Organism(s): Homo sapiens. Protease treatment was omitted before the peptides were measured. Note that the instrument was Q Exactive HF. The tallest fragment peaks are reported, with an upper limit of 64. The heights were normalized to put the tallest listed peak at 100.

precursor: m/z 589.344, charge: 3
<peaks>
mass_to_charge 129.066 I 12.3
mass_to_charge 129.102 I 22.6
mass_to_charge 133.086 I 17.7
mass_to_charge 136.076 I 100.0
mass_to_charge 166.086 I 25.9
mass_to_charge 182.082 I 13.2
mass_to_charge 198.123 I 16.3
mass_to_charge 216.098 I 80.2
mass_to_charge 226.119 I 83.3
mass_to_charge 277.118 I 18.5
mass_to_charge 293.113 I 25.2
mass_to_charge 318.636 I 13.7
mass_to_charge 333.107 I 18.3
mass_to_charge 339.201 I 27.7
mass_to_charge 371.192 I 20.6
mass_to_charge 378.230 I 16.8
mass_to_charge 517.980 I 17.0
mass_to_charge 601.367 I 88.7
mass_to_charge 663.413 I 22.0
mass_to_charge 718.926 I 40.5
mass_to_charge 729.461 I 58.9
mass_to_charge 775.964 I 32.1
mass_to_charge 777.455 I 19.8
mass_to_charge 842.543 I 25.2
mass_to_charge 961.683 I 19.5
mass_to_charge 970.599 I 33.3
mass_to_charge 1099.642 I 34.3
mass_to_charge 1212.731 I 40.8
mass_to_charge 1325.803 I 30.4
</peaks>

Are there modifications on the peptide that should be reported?
Negative.

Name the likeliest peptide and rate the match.
TNPQLLEQLKIERLA
Confidence: high

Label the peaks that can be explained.
- y_5, 601.367
- internal-PQ, 226.119
- b_2, 216.098
- y_6, 729.461
- y_10, 1212.731
- y_12-17^2, 718.926
- y_9, 1099.642
- y_8, 970.599
- y_13^2, 775.964
- y_11, 1325.803
- internal-PQL, 339.201
- y_7, 842.543
- y_11^2, 663.413
- internal-LEQ, 371.192
- internal-PQ-28, 198.123

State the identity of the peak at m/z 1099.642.
m/z: 1099.642 | Ion: y_9 | Description: the last 9 residues (EQLKIERLA), charge 1+

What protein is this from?
pre-mRNA 3' end processing protein WDR33 (WDR33, Q9C0J8), residues 551 to 565.

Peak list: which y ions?
y5, y6, y7, y8, y9, y10, y11 and y13.